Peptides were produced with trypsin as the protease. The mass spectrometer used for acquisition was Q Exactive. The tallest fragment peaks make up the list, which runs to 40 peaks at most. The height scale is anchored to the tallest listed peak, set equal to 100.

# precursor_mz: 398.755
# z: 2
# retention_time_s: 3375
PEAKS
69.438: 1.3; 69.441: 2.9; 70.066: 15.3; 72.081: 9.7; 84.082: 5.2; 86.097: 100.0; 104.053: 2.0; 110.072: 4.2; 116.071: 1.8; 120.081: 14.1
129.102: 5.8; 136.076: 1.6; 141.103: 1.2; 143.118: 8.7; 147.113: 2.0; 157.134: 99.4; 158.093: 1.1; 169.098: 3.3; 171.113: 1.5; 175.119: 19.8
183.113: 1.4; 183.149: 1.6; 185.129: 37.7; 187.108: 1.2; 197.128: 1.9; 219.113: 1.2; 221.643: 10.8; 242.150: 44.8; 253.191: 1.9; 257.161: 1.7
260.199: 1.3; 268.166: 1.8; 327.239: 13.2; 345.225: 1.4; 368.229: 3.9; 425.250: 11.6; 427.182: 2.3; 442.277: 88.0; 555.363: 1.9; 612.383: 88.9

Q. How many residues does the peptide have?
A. 8 residues.

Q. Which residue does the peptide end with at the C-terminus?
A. Arginine, i.e. R.

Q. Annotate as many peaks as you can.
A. 70.066 -> P immonium; 72.081 -> V immonium; 86.097 -> L/I immonium; 141.103 -> int. PA-CO; 143.118 -> int. LG-CO; 157.134 -> a2; 158.093 -> y1-NH3; 169.098 -> int. PA; 171.113 -> int. LG; 175.119 -> y1; 185.129 -> b2; 221.643 -> y4(2+); 242.150 -> b3; 257.161 -> y2-NH3; 268.166 -> int. GLP; 345.225 -> y3; 425.250 -> y4-NH3; 442.277 -> y4; 555.363 -> y5; 612.383 -> y6

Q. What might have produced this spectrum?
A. ALGLPAVR
Confidence in the match: 99%